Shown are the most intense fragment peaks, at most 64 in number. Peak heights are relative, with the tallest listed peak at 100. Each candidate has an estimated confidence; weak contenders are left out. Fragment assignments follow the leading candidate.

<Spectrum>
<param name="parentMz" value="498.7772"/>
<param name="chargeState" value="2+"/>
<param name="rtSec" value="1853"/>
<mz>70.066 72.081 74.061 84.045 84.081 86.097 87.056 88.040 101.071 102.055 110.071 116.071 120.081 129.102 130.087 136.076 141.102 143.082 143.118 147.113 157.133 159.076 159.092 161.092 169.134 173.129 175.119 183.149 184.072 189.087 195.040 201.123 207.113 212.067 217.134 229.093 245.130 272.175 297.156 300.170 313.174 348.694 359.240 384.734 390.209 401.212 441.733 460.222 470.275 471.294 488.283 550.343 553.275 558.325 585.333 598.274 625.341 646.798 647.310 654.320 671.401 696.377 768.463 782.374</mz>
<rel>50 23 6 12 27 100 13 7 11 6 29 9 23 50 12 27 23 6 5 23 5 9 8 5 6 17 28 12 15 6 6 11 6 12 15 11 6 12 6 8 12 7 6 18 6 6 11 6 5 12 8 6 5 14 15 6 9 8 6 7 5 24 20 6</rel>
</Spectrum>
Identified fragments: 147.113 is y1 | 471.294 is y4 | 558.325 is y5 | 671.401 is y6 | 768.463 is y7 | 384.734 is y7^2 | 229.093 is b2 | 129.102 is y1-H2O | 130.087 is y1-NH3 | 212.067 is b2-NH3 | 87.056 is a1 | 70.066 is imm. P | 84.081 is imm. K-NH3 | 86.097 is imm. L/I
Rank 1: NNPISPNLK (0.99)
Theoretical neutral mass: 995.5400 Da; Mass error: -0.1 ppm; Share of listed intensity explained: 41%; Bonds covered: 5 of 8; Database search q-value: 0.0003; Measured neutral mass: 995.540 Da
Likely interfering peptide: ISPFEHQTYSQR (3+, m/z 498.24): 175.119 is y1 | 201.123 is b2 | 390.209 is y3 | 553.275 is y4 | 654.320 is y5 | 782.374 is y6

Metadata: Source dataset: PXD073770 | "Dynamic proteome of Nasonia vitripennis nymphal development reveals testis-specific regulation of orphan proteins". The sample is from Nasonia vitripennis. Proteolytic enzyme: trypsin. The mass spectrometer used for acquisition was Q Exactive HF.